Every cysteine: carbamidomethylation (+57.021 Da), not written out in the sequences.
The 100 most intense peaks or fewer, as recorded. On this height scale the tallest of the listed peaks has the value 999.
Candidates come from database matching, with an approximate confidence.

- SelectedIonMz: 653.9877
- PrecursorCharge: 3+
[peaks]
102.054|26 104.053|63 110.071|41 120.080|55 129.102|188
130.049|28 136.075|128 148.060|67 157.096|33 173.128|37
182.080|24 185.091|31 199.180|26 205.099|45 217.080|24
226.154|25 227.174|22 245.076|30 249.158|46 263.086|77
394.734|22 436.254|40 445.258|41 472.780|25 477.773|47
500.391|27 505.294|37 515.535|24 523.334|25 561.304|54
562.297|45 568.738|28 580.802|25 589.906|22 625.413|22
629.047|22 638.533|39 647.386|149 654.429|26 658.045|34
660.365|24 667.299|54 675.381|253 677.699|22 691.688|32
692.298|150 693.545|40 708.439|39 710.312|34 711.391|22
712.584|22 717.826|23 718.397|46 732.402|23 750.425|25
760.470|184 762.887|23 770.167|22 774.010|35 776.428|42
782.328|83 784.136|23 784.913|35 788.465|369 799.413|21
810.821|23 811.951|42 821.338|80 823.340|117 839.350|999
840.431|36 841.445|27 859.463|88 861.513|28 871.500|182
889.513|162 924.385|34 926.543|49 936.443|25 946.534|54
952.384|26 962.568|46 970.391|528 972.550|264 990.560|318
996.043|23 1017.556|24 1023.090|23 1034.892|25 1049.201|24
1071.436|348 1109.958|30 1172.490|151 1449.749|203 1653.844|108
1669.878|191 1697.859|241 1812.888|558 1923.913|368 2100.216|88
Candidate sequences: {"YLRELLTTMGDRFTDE": "confident"}
Chemical formula: C85H134N22O29S; Error: +0.3 ppm; Bonds covered: 11 of 15; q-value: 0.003; Observed mass: 1958.941 Da; Order not fixed by the main ion series: Y1-E4, F13-T14
Fragment assignments: 102.05 (immonium E), 104.05 (immonium M), 120.08 (immonium F), 130.05 (y1-H2O), 136.08 (immonium Y), 148.06 (y1), 199.18 (int. LL-CO), 217.08 (int. TD), 227.17 (int. LL), 245.08 (y2-H2O), 249.16 (a2), 263.09 (y2), 394.73 (b6(2+)), 436.25 (b7-H2O(2+)), 445.26 (b7(2+)), 561.30 (b9(2+)), 562.30 (b4), 580.80 (b10-H2O(2+)), 647.39 (a5), 667.30 (y5), 675.38 (b5), 760.47 (a6), 782.33 (y6), 788.47 (b6), 821.34 (y7-H2O), 839.35 (y7), 840.43 (b14-H2O(2+)), 861.51 (a7), 871.50 (b7-H2O), 889.51 (b7), 952.38 (y8-H2O), 962.57 (a8), 970.39 (y8), 972.55 (b8-H2O), 990.56 (b8), 1071.44 (y9), 1172.49 (y10), 1449.75 (b12), 1669.88 (a14), 1697.86 (b14), 1812.89 (b15)

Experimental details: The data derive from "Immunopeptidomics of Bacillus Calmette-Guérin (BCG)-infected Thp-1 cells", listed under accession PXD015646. Conditions of this sample: organism: Homo sapiens infected with Mycobacterium bovis BCG; strain: THP-1; material: macrophage-like cells (PMA-differentiated); treatment: infection with BCG-GFP; extract: HLA class I-bound peptides (W6/32 immunoprecipitation); fraction: pooled even HPLC fractions. Digestion protocol: none (no protease). Instrument for these spectra: Orbitrap Fusion Lumos.